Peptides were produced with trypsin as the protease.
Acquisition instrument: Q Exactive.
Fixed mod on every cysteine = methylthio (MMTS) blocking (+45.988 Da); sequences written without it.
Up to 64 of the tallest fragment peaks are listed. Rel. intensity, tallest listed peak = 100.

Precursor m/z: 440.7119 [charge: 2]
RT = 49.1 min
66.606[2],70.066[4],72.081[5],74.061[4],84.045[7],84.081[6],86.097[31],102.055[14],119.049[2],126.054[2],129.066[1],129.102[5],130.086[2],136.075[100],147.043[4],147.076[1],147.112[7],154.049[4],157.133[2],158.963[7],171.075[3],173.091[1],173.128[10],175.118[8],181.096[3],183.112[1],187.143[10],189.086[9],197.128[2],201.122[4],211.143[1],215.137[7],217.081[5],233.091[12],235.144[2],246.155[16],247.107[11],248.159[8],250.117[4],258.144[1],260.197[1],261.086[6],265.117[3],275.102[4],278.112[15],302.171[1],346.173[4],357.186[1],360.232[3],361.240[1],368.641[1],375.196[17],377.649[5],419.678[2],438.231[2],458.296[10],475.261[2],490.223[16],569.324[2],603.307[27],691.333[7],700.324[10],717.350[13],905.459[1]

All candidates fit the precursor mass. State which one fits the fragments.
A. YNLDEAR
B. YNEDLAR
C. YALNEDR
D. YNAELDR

A: YNLDEAR. A count of matched b and y ions gives 7 for A, 5 for B, 2 for C and 4 for D.

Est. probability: 0.99
Labelled peaks: [(175.118, "y1+"), (246.155, "y2+"), (375.196, "y3+"), (490.223, "y4+"), (603.307, "y5+"), (717.350, "y6+"), (278.112, "b2+"), (357.186, "y3-H2O+"), (700.324, "y6-NH3+"), (261.086, "b2-NH3+"), (250.117, "a2+"), (84.045, "imm(E-H2O)"), (86.097, "imm(L/I)"), (102.055, "imm(E)"), (136.075, "imm(Y)")]